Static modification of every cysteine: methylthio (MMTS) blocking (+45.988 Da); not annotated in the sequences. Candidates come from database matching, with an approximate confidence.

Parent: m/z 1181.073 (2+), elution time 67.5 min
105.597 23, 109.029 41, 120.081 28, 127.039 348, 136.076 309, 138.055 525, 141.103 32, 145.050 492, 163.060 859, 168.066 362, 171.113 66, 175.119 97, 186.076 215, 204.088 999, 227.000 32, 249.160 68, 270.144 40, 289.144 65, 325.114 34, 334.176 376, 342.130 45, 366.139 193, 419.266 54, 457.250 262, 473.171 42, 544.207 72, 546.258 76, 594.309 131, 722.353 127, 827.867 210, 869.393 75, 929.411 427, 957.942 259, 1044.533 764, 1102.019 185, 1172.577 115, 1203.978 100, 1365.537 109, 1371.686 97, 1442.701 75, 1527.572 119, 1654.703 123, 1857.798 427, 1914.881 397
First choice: VAYIPDEMAAQQPPQQHPQGR, probability 99%
Modified residues: none | Molecular formula: C102H157N31O32S | From protein: Insulin-like growth factor 2 mRNA-binding protein 3 (IGF2BP3, Q5ZLP8) | Protein positions: 151-171
Peak annotations:
136.076: imm(Y)
171.113: b2
175.119: y1
334.176: b3
342.130: int(PDE)
457.250: y4
473.171: int(PDEM)
544.207: int(PDEMA)
594.309: y5
957.942: y17++
1044.533: y9
1172.577: y10
1371.686: y12
1442.701: y13
1914.881: y17

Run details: This one is from Gallus gallus. Recorded for this sample: strain: specific-pathogen-free White Leghorn; material: spleen; time: 4 days post-infection. The proteins had been digested by trypsin. The instrument was Q Exactive.